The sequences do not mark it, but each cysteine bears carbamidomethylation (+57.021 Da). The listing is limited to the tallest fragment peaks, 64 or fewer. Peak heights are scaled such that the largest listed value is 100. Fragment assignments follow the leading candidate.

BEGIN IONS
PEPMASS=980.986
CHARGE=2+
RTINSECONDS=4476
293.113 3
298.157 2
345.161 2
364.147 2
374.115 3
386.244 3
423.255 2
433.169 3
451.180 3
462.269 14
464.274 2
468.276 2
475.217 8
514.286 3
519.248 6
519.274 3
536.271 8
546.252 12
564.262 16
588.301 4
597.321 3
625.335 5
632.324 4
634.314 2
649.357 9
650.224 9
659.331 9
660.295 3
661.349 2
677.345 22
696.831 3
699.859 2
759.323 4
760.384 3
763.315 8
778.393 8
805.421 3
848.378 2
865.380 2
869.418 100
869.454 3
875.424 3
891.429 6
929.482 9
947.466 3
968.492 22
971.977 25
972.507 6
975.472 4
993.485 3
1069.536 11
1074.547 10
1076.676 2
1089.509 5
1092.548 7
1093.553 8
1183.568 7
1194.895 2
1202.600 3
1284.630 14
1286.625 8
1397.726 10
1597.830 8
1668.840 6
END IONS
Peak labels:
- 462.269: y(4)
- 625.335: y(5) +Y
- 869.418: y(7) +PM[Oxidation]
- 968.492: y(8) +V
- 1069.536: y(9) +T
- 1183.568: y(10) +N
- 1284.630: y(11) +T
- 1397.726: y(12) +I
- 1597.830: y(14) +SL
- 1668.840: y(15) +A
- 293.113: b(2) +YE
- 364.147: b(3) +A
- 451.180: b(4) +S
- 564.262: b(5) +L
- 677.345: b(6) +I
- 778.393: b(7) +T
- 993.485: b(9) +NT
- 1092.548: b(10) +V
- 805.421: y(7)-CH4SO
- 634.314: y(11)-NH3²⁺
- 433.169: b(4)-H2O
- 546.252: b(5)-H2O
- 659.331: b(6)-H2O
- 760.384: b(7)-H2O
- 875.424: b(8)-NH3
- 975.472: b(9)-H2O
- 1074.547: b(10)-H2O
- 536.271: a(5)
- 971.977: precursor-H2O²⁺
- 1093.553: b(10) M+1
Suggested sequence: YEASLITNTVPM[Oxidation]YPAFK [0.99]
Mods: oxidation on M12
Formula: C91H137N19O27S
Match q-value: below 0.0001
Measured neutral mass: 1959.957 Da
Stretches of unproven order: Y1-E2, P11-M12, P14-K17

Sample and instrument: The proteins underwent trypsin digestion. Instrument for these spectra: timsTOF Pro.